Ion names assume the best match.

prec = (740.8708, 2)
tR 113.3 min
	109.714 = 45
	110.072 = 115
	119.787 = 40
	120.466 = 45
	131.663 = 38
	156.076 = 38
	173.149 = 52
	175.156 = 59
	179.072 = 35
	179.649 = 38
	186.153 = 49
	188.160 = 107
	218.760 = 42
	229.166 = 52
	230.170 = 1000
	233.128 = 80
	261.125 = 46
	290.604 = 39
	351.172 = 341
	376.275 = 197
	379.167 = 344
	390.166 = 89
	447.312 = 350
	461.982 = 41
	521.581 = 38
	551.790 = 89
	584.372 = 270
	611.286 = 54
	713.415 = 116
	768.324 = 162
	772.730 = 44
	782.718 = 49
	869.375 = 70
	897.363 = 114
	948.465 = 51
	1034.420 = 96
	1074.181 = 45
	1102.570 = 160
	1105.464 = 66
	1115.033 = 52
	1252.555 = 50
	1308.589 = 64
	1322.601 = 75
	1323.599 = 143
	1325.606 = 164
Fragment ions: 376.275 is y1, 447.312 is y2, 584.372 is y3, 713.415 is y4, 1102.570 is y7, 551.790 is y7 2+, 379.167 is b1, 768.324 is b4, 897.363 is b5, 1034.420 is b6, 1105.464 is b7, 351.172 is a1, 611.286 is a3, 869.375 is a5, 233.128 is int(PY-CO), 261.125 is int(PY), 390.166 is int(PYE), 110.072 is imm(H), 230.170 is tag ion
Putative IDs: {"[+229.1629]-C[+45.9877]PYEEHAK[+229.1629]": 0.99}
Explained intensity: 72%
Backbone bonds with an ion: 5 of 7
Source protein: Albumin (ALB, P49065)
Protein's organism: Oryctolagus cuniculus
Stretches of unproven order: P2-E4

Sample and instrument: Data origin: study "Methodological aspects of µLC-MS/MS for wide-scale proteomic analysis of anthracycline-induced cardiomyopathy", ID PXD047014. Derived from Oryctolagus cuniculus. Conditions of this sample: strain: New Zealand White; material: left ventricular myocardium; tmt channels: daunorubicin-treated and saline control, 3 animals each. Enzyme used for proteolysis: trypsin. Recorded with HCD fragmentation (instrument: Q Exactive).